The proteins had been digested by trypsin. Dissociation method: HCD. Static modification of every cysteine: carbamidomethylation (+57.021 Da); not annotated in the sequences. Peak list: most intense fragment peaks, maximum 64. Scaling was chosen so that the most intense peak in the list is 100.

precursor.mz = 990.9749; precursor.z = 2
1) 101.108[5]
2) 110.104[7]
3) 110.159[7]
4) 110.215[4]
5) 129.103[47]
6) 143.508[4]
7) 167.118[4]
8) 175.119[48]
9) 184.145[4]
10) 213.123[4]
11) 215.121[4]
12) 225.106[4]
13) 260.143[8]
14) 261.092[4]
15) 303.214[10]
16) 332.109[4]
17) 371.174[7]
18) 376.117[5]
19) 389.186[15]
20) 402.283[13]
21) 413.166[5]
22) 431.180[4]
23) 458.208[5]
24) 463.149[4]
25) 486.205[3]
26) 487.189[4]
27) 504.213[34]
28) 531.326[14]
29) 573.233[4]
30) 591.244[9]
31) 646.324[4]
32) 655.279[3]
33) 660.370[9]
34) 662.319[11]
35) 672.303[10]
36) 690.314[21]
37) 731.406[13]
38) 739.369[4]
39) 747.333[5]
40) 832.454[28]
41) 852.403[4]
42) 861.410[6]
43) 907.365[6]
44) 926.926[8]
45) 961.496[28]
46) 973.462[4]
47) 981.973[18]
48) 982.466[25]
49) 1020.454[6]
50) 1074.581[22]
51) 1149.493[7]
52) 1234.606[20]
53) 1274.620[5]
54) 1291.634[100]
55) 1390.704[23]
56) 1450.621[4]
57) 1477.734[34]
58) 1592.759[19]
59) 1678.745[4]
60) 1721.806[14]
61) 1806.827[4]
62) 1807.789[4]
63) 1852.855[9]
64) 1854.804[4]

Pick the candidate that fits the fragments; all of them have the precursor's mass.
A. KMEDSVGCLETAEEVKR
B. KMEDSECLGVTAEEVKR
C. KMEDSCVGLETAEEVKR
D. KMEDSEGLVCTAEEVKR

Answer A: KMEDSVGCLETAEEVKR.

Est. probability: 99%
Ion assignments: a1 101.11, y1 175.12, b2 260.14, ME internal 261.09, y2 303.21, EDS internal 332.11, b3-H2O 371.17, MED internal 376.12, b3 389.19, y3 402.28, EDSV internal 431.18, MEDS internal 463.15, b4-H2O 486.21, b4-NH3 487.19, b4 504.21, y4 531.33, b5-H2O 573.23, b5 591.24, y11++ 646.32, y5 660.37, a6 662.32, b6-H2O 672.30, b6 690.31, y6 731.41, y13++ 739.37, b7 747.33, y7 832.45, y15-H2O++ 852.40, y15++ 861.41, b8 907.37, y16++ 926.93, y8 961.50, prec-H2O++ 981.97, prec-NH3++ 982.47, b9 1020.45, y9 1074.58, b10 1149.49, y10 1234.61, y11 1291.63, y12 1390.70, b13 1450.62, y13 1477.73, y14 1592.76, b15 1678.75, y15 1721.81, b16 1806.83, y16 1852.86